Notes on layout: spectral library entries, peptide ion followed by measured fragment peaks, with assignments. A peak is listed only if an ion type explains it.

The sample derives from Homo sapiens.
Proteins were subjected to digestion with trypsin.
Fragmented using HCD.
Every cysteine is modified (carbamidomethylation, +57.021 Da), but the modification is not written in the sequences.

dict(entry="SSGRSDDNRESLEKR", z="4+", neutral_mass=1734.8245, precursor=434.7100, mz_array=np.array([102.056, 147.077, 175.071, 175.119, 303.214, 344.525, 432.258, 516.284, 521.262, 550.272, 573.797, 587.249, 596.254, 705.281]), intensity_array=np.array([26, 32, 9, 34, 29, 48, 15, 55, 86, 100, 6, 7, 13, 16]), ion=["E immonium", "a2", "b2", "y1", "y2", "y8+++", "y3", "y8++", "y13+++", "y14+++", "y9++", "b11-H2O++", "b11++", "b7"])
Reliability: strong, 90%